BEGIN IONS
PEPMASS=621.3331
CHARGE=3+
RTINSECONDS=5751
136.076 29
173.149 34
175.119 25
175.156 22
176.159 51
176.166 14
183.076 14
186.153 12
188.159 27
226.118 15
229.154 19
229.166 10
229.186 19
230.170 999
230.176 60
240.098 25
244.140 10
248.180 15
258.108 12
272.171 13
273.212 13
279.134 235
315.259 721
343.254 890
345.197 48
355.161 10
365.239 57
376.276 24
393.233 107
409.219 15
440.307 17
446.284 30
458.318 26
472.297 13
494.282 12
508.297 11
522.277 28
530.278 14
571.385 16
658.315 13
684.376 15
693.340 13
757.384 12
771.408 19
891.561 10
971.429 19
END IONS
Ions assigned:
- 175.119: y1
- 272.171: y2
- 891.561: y5
- 446.284: y5^2+
- 345.197: b1
- 530.278: b3
- 693.340: b4
- 971.429: b6
- 136.076: imm Y
- 230.170: tag ion
Plausible peptides: {"[TMT6plex]-N[Deamidated]QGYYDYVK[TMT6plex]PR": "moderate"}

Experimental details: Derived from Sus scrofa domesticus. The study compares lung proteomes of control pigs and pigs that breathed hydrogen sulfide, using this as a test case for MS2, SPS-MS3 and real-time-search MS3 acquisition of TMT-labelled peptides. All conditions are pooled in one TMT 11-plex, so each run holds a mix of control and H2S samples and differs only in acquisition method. Conditions of this sample: material: lung tissue; tmt mix: control and hydrogen sulfide inhalation lung samples; fraction: fraction 4. Protein cleavage by trypsin. Measured on Orbitrap Fusion Lumos (HCD).